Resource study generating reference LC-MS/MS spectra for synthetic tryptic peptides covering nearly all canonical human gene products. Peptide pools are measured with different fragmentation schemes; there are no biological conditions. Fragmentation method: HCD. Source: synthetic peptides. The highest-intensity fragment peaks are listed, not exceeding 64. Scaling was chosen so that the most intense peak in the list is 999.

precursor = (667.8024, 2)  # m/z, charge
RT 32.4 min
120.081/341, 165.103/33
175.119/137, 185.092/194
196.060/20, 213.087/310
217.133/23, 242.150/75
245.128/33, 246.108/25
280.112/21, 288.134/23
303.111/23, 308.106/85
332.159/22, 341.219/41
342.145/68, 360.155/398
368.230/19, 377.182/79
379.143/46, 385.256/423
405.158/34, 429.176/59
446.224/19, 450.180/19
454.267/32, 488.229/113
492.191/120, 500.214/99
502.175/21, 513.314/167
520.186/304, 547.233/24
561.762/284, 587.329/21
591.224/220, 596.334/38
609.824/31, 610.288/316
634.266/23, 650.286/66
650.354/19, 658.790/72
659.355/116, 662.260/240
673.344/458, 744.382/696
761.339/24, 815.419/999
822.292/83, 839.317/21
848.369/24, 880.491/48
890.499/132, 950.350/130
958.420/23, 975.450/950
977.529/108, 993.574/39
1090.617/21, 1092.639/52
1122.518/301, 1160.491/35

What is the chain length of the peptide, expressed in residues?
Its length is 11 residues.

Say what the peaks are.
y1+ 175.12, y3+ 385.26, y4+ 513.31, y5+ 673.34, y6+ 744.38, y7+ 815.42, y8+ 975.45, y8++ 488.23, y9+ 1122.52, y9++ 561.76, y10++ 610.29, b2+ 213.09, b3+ 360.16, b4+ 520.19, b5+ 591.22, b6+ 662.26, b7+ 822.29, b8+ 950.35, b10+ 1160.49, y3-NH3+ 368.23, y8-NH3+ 958.42, b3-H2O+ 342.15, b4-H2O+ 502.18, a2+ 185.09, a3+ 332.16, a4+ 492.19, a6+ 634.27, internal-PF-CO 217.13, internal-PF 245.13, internal-FC[Carbamidomethyl]-CO 280.11, internal-C[Carbamidomethyl]AA 303.11, internal-FC[Carbamidomethyl] 308.11, internal-FC[Carbamidomethyl]A 379.14, internal-PFC[Carbamidomethyl] 405.16, internal-FC[Carbamidomethyl]AA 450.18, internal-PFC[Carbamidomethyl]AA 547.23, imm F 120.08

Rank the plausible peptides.
DPFC[Carbamidomethyl]AAC[Carbamidomethyl]QPLR [confident]

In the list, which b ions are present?
b2, b3, b4, b5, b6, b7, b8 and b10.

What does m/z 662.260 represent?
At m/z 662.260: b6+, corresponding to the first 6 residues (DPFCAA), charge 1+.